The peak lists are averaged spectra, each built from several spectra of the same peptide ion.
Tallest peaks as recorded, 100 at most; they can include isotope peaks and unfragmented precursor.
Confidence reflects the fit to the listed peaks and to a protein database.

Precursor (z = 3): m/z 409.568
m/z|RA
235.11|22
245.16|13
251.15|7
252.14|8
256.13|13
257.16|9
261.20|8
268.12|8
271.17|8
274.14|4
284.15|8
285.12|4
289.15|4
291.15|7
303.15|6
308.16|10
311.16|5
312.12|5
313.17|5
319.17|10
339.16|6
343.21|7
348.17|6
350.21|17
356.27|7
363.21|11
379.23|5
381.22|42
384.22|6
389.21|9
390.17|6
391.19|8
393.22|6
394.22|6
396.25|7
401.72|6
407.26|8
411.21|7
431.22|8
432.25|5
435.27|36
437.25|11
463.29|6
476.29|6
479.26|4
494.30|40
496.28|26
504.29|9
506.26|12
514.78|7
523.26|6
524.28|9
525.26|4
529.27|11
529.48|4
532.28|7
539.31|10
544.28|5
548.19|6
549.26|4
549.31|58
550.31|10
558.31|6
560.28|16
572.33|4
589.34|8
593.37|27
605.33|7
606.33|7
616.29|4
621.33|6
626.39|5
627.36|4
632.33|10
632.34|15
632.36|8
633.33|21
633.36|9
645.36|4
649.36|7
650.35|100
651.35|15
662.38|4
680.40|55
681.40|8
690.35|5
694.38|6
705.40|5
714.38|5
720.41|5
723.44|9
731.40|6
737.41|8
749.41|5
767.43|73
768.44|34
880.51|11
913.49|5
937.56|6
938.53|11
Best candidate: FAAGISSVLHPK
How sure: 0.99
Close rivals: none close
Bonds covered: 7 of 11
Assignments:
- int SSV-H2O, 256.13
- int SSV, 274.14
- int VLH, 350.21
- y3-H2O, 363.21
- y3, 381.22
- y7++, 384.22
- y8-NH3++, 432.25
- int SVLH, 437.25
- y4-H2O, 476.29
- y4, 494.30
- y10-NH3++, 496.28
- b6-H2O, 529.27
- y5, 593.37
- b7-H2O, 616.29
- y6-H2O, 662.38
- y6, 680.40
- y6 isotope, 681.40
- y7-H2O, 749.41
- y7, 767.43
- y7 isotope, 768.44
- y8, 880.51
- y9, 937.56

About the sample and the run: Taxonomy: Zea mays. The method of fragmentation was CID.